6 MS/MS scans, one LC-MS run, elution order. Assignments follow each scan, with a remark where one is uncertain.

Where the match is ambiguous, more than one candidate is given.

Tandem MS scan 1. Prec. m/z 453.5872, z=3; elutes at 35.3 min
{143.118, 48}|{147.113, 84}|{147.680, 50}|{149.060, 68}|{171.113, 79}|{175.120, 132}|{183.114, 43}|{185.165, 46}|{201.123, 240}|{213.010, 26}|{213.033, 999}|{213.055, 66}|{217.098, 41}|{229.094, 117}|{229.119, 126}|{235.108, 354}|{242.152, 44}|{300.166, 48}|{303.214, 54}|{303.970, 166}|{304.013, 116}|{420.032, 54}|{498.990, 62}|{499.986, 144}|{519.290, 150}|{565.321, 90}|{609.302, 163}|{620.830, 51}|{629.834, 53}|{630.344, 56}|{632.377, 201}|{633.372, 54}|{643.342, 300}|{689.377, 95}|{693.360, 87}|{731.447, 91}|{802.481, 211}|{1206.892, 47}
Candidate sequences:
* VENGGVAVLTDRK at M+1 - 99%
Monoisotopic mass: 1356.7361 Da
Peaks accounted for: y_1 at 147.11, a_2 at 201.12, int NGG at 229.09, b_2 at 229.12, y_2 at 303.21, y_4 at 519.29, y_11 2+ at 565.32, b_7-H2O at 609.30, y_12-H2O 2+ at 620.83, y_12 2+ at 629.83, y_5 at 632.38, y_6 at 731.45, y_7 at 802.48

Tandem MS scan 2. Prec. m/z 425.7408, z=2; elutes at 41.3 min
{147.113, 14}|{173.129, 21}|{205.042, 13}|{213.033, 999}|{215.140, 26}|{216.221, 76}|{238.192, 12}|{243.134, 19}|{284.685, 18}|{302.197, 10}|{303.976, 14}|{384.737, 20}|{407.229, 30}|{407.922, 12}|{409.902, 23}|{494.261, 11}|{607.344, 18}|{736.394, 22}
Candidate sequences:
* IELSPYK at M+1 - 90%
Monoisotopic mass: 848.4644 Da
Peaks accounted for: y_1 at 147.11, a_2 at 215.14, b_2 at 243.13, y_3 at 407.23, y_4 at 494.26, y_5 at 607.34, y_6 at 736.39

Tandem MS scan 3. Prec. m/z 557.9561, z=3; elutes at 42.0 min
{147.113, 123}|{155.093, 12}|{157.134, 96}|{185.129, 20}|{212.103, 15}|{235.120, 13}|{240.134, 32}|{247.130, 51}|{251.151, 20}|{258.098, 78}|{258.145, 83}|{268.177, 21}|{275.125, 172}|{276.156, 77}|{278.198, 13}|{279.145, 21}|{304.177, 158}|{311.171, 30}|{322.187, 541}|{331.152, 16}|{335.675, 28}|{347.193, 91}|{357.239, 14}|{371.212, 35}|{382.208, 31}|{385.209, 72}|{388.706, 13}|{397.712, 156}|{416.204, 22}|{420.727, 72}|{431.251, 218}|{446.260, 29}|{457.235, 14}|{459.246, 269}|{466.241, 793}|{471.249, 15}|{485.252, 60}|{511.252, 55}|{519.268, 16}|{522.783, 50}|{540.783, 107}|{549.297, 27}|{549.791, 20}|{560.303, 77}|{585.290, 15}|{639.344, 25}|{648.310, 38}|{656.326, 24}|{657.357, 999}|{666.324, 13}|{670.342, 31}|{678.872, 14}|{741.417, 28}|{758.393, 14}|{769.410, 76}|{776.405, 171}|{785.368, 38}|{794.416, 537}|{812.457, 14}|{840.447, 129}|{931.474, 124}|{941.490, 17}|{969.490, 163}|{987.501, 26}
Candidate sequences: unknown

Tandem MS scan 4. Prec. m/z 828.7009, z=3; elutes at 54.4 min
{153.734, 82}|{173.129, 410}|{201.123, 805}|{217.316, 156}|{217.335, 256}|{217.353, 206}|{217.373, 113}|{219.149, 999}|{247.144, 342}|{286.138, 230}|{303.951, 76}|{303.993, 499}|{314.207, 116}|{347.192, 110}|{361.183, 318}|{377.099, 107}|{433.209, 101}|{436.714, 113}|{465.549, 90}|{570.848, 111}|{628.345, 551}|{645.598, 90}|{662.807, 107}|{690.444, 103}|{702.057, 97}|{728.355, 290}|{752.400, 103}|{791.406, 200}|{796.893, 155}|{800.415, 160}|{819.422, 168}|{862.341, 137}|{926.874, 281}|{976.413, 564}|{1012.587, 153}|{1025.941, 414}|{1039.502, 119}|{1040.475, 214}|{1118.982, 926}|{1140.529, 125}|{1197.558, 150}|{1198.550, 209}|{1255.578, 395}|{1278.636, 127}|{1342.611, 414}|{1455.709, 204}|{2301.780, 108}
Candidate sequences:
* FVGEVVEDEEEEEKEETEAEK at M+1 - 90%
Monoisotopic mass: 2482.0759 Da
Peaks accounted for: a_2 at 219.15, b_2 at 247.14, int VGE at 286.14, y_3 at 347.19, b_4 at 433.21, y_14 2+ at 862.34, y_15 2+ at 926.87, y_16 2+ at 976.41, y_17 2+ at 1025.94, y_19 2+ at 1118.98

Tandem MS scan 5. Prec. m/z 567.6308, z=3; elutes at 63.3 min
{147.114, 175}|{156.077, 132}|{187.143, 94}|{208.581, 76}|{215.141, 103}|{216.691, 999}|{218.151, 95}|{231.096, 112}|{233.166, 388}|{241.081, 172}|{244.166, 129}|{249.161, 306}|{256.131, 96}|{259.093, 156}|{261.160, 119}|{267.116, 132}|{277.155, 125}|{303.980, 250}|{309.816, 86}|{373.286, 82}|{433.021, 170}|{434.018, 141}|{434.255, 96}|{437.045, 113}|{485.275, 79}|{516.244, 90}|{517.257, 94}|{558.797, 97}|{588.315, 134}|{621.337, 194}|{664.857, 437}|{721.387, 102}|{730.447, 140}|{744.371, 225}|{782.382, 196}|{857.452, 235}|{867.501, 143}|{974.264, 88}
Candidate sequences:
* EELSTC[Carbamidomethyl]IHALSIQAK at M+1 - 99%
Monoisotopic mass: 1698.8611 Da
Peaks accounted for: y_1 at 147.11, y_2 at 218.15, a_2 at 231.10, b_2-H2O at 241.08, b_2 at 259.09, y_8 2+ at 434.26, y_11 2+ at 621.34, y_12 2+ at 664.86, y_13 2+ at 721.39, y_7 at 730.45, y_8 at 867.50

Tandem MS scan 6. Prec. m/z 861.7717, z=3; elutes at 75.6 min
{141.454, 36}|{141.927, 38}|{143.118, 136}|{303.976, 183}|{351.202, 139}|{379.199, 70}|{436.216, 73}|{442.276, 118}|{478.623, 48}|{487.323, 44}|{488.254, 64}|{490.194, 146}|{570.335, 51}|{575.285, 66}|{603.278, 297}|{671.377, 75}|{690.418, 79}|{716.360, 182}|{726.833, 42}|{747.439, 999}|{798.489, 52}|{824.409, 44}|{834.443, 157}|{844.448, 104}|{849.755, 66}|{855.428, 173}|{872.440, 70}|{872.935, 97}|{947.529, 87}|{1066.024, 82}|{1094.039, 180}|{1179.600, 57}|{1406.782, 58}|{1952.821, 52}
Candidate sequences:
* QPGIGGEVTPHQDATFLYTQPLGR at M+1 - 90%
Monoisotopic mass: 2581.2925 Da
Peaks accounted for: b_4-NH3 at 379.20, b_5-NH3 at 436.22, y_4 at 442.28, y_5 at 570.34, y_6 at 671.38, y_7 at 834.44, precursor-H2O 3+ at 855.43, y_15 2+ at 872.44, y_15 2+ isotope at 872.94, y_8 at 947.53, y_20 2+ at 1094.04

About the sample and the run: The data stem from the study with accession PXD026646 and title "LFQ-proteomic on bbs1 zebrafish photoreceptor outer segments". Source organism: Danio rerio. The sample: material: photoreceptor outer segments (retina); genotype: bbs1 knockout; time: adult, 5 months; extract: sucrose gradient enriched outer segments. The peptides come from proteins digested with trypsin. Mass spectrometer Q Exactive HF, fragmentation HCD.